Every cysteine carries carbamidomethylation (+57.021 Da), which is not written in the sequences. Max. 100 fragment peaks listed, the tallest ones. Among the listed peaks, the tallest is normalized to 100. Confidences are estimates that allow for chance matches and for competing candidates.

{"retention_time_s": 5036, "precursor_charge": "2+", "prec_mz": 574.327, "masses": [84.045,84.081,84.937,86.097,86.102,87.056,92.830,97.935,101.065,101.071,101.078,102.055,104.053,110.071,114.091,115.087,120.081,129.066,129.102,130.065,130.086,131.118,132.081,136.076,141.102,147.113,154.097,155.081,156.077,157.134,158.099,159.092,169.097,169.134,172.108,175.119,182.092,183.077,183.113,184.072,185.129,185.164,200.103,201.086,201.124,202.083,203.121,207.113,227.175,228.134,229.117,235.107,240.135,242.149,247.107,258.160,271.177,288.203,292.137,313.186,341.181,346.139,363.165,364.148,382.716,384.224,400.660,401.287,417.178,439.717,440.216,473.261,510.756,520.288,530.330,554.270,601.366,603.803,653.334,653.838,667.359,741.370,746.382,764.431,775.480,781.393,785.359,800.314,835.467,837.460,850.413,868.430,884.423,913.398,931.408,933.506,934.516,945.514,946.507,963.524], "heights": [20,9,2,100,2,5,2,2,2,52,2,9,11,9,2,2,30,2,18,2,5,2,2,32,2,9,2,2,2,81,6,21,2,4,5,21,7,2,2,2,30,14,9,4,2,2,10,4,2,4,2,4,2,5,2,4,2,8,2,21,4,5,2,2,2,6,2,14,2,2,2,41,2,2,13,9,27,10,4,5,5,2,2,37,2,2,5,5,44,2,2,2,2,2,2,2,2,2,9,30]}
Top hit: AIQAYAEILR
Posterior probability: 99%
Mods: none
Elemental formula: C52H86N14O15
Explained intensity: 69%
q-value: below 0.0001
Measured neutral mass: 1146.639 Da
Stretches of unproven order: A1-I2
Identified fragments:
84.045,imm E-H2O
86.097,imm L/I
101.071,imm Q
102.055,imm E
136.076,imm Y
157.134,a_2+
172.108,int. QA-CO
175.119,y_1+
183.077,int. AE-H2O
185.129,b_2+
200.103,int. QA
201.086,int. AE
207.113,int. AY-CO
227.175,int. IL
235.107,int. AY
242.149,int. IQ
271.177,y_2-NH3+
288.203,y_2+
313.186,b_3+
346.139,int. YAE-H2O
363.165,int. QAY
364.148,int. YAE
382.716,y_6++
384.224,b_4+
401.287,y_3+
473.261,y_8-H2O++
530.330,y_4+
601.366,y_5+
764.431,y_6+
835.467,y_7+
945.514,y_8-H2O+
946.507,y_8-NH3+
963.524,y_8+

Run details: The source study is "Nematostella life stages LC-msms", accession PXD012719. Sample origin: Nematostella vectensis. Enzyme: trypsin. Peptides were fragmented with HCD and the spectra were recorded on Q Exactive.